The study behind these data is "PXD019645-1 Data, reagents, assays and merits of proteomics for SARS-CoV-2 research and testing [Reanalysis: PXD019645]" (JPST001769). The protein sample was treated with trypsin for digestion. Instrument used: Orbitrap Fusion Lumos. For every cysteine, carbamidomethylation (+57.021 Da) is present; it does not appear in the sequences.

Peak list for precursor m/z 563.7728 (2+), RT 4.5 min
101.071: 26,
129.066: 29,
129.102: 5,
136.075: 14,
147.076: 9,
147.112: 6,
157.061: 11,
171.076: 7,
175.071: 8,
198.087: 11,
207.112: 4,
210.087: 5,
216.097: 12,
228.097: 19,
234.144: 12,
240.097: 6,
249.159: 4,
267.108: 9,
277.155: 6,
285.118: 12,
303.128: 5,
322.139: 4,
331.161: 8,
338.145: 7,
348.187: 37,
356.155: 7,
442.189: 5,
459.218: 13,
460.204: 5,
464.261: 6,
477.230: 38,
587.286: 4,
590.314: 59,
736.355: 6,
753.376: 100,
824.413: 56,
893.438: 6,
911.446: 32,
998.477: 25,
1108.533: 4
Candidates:
#1 GASSAYLENSK (99%)
Formula: C47H75N13O19; Monoisotopic mass: 1125.5302 Da; Bonds covered: 9 of 10; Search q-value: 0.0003; Precursor neutral mass: 1125.531 Da; Residues the ladder does not order: G1-A2
Explained peaks:
101.071: 26 [a2],
129.066: 29 [b2],
129.102: 5 [y1-18],
136.075: 14 [imm. Y],
147.076: 9 [int SS-28],
147.112: 6 [y1],
157.061: 11 [int SS-18],
171.076: 7 [unknown],
175.071: 8 [int SS],
198.087: 11 [b3-18],
207.112: 4 [unknown],
210.087: 5 [unknown],
216.097: 12 [b3],
228.097: 19 [unknown],
234.144: 12 [y2],
240.097: 6 [unknown],
249.159: 4 [int YL-28],
267.108: 9 [unknown],
277.155: 6 [int YL],
285.118: 12 [b4-18],
303.128: 5 [b4],
322.139: 4 [int SAY],
331.161: 8 [y3-17],
338.145: 7 [unknown],
348.187: 37 [y3],
356.155: 7 [b5-18],
442.189: 5 [unknown],
459.218: 13 [y4-18],
460.204: 5 [y4-17],
464.261: 6 [unknown],
477.230: 38 [y4],
587.286: 4 [unknown],
590.314: 59 [y5],
736.355: 6 [y6-17],
753.376: 100 [y6],
824.413: 56 [y7],
893.438: 6 [y8-18],
911.446: 32 [y8],
998.477: 25 [y9],
1108.533: 4 [unknown]